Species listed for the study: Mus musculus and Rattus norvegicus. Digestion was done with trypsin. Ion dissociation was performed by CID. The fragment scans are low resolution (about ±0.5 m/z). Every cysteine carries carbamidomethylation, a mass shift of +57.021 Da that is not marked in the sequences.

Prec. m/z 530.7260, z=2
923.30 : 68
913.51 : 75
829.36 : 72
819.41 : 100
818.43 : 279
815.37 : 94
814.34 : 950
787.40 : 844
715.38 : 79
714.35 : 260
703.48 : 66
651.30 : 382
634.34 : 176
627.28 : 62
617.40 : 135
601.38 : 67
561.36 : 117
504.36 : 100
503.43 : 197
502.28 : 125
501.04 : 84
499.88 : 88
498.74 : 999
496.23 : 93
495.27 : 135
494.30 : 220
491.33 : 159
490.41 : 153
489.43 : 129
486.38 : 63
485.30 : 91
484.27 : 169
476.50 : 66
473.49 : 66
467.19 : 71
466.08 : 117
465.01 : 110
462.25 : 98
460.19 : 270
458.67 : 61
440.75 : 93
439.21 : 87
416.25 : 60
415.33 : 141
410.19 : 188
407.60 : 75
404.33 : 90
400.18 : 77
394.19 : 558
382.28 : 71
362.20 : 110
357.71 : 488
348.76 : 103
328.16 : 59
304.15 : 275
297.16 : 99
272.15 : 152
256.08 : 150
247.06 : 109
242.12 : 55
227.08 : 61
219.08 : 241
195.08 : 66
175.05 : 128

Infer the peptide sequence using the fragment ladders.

For precursor m/z 530.7260 and charge 2+: neutral mass 1059.437 Da.

y ladder, starting at 19.018 for water plus a proton, read from the C-terminus:
y(n) 362.20: +343.18 = an unassigned stretch
y(n) 491.33: +129.13 = E
y(n) 651.30: +159.97 = C(+57.02)
y(n) 814.34: +163.04 = Y
y(n) 913.51: +99.17 = V
Interval from the last y ion to the full peptide (MH+): 146.93 = a gap consistent with F, or M(+15.99)

Reading from the N-terminal end, the b series starts at a proton (1.007):
b2 247.06: +246.05 = possibly D + M, or F + V, or M(+15.99) + V
b3 410.19: +163.13 = Y

Sequence with mass gaps: {146.93}VYCE{343.18}.

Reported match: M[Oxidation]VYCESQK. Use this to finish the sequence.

146.93 = M[Oxidation] (calculated 147.035)
343.18 = SQK (calculated 343.186)
The peptide's calculated mass is 1059.437 Da.

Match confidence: very strong, 99%
Annotation:
362.20,y3
491.33,y4
651.30,y5
814.34,y6
407.60,y6++
913.51,y7
247.06,b2
410.19,b3
634.34,y5-NH3
219.08,a2
382.28,a3
815.37,y6 M+1